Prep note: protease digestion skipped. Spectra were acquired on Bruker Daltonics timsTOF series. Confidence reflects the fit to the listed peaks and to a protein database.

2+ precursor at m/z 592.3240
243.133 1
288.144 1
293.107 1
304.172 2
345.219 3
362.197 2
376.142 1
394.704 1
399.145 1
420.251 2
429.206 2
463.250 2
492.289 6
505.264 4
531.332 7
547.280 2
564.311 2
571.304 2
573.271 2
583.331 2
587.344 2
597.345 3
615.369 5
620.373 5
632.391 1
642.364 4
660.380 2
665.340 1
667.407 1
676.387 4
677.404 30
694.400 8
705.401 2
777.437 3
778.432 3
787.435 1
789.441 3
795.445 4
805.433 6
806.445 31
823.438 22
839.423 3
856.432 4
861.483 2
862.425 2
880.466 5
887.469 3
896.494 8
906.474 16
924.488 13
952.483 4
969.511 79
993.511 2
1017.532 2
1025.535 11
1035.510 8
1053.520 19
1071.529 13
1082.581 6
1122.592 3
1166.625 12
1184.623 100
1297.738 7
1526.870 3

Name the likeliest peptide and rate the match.
TIYEGKFGRL
Reliability: 0.99
Close rivals: none close

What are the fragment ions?
969.511 (y8), 806.445 (y7), 677.404 (y6), 1035.510 (b9-NH3), 1082.581 (y9), 492.289 (y4), 620.373 (y5), 952.483 (y8-NH3), 839.423 (b7), 345.219 (y3), 660.380 (y6-NH3)
Likely interfering peptide: FRVKYETEL, 2+, precursor 592.82. Ions: 304.172 (b2), 531.332 (b4), 694.400 (b5), 823.438 (b6), 924.488 (b7), 1053.520 (b8)